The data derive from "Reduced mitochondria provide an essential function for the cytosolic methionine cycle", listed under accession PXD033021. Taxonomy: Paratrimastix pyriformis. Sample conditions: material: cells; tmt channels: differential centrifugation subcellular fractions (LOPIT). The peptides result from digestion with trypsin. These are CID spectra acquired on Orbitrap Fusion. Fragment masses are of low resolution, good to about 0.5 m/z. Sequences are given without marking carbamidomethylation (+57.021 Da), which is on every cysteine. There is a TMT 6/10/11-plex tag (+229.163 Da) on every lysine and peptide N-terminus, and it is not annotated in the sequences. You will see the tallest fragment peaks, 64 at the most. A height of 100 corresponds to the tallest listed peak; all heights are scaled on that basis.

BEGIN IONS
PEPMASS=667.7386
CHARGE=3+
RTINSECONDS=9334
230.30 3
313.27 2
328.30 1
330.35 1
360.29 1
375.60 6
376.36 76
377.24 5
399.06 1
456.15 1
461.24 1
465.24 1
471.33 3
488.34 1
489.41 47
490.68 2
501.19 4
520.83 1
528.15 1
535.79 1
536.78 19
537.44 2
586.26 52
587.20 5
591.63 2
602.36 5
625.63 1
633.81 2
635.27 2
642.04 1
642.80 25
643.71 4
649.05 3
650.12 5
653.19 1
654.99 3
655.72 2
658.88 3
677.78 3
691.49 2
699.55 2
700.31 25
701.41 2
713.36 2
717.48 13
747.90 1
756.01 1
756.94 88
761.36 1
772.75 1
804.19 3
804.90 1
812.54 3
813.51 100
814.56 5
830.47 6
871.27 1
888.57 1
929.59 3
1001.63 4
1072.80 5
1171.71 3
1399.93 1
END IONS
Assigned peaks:
376.36 y1 +K
489.41 y2 +L
602.36 y3 +L
717.48 y4 +D
830.47 y5 +L
929.59 y6 +V
471.33 b2 +QI
1001.63 b8
1072.80 b9 +A
536.78 b9++
1171.71 b10 +V
642.80 b11++ +L
700.31 b12++ +D
756.94 b13++ +L
812.54 y5-H2O
586.26 y9++ or b10++
813.51 b14++ or b6-H2O
377.24 y1 M+1
Interpretation: QISDTGGLAVLDLLK (prob. 99%)
Share of listed intensity explained: 84% | Neutral mass: 2000.194 Da | Residues whose order the peaks leave open: Q1-I2, S3-L8